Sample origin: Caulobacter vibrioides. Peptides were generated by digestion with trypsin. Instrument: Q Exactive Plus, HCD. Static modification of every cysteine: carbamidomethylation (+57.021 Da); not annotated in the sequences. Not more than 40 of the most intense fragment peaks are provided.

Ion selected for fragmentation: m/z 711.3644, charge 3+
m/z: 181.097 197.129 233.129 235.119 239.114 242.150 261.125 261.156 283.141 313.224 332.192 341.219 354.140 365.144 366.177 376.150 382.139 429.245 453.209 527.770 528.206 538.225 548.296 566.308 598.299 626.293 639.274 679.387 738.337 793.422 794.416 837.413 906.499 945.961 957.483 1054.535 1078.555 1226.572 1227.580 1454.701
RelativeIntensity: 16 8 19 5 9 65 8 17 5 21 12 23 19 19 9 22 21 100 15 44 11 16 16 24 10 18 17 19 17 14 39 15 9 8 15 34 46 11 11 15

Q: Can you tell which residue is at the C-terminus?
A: K = lysine.

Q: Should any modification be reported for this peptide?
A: No, nothing to report.

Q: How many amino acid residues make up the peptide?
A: Its length is 20 residues.

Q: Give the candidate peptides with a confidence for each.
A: AGLVVTHDIGDPYDIHPANK
Chance of being right: 99%
Alternatives: n/a

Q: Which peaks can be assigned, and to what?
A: 233.13 [int PY-CO], 235.12 [int HP], 239.11 [int TH], 242.15 [b3], 261.13 [int PY], 261.16 [y2], 283.14 [int PAN], 313.22 [a4], 332.19 [y3], 341.22 [b4], 354.14 [int THD], 366.18 [int HDI], 376.15 [int DPY], 429.25 [y4], 453.21 [int VTHD], 527.77 [y9²⁺], 566.31 [y5], 626.29 [int PYDIH], 679.39 [y6], 793.42 [b8], 794.42 [y7], 906.50 [b9], 945.96 [y17²⁺], 957.48 [y8], 1054.54 [y9], 1078.56 [b11], 1226.57 [y11], 1227.58 [y11 M+1], 1454.70 [y13]

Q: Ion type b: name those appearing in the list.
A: b3, b4, b8, b9 and b11.